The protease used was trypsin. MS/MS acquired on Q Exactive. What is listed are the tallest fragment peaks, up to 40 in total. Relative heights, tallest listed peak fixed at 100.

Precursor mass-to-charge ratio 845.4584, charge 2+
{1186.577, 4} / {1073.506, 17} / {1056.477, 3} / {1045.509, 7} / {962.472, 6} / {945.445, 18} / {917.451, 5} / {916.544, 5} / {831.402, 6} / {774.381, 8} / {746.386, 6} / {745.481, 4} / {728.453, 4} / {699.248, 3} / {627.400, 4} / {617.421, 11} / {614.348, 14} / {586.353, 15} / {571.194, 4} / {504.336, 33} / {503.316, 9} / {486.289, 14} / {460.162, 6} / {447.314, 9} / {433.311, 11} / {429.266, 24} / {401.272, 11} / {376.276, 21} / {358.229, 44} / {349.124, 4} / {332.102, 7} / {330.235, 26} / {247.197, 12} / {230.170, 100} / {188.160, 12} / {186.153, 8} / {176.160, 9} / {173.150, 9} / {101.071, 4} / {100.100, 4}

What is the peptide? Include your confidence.
(+229.16)-QAGQC(+57.02)GNQIGAK(+229.16) [confident, 99%]

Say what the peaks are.
376.28: y1
447.31: y2
504.34: y3
617.42: y4
745.48: y5
916.54: y7
358.23: b1
429.27: b2
486.29: b3
614.35: b4
774.38: b5
831.40: b6
945.45: b7
1073.51: b8
1186.58: b9
728.45: y5-NH3
1056.48: b8-NH3
330.24: a1
401.27: a2
586.35: a4
746.39: a5
917.45: a7
1045.51: a8
332.10: internal C(+57.02)GN
460.16: internal QC(+57.02)GN
101.07: imm Q
230.17: intact tag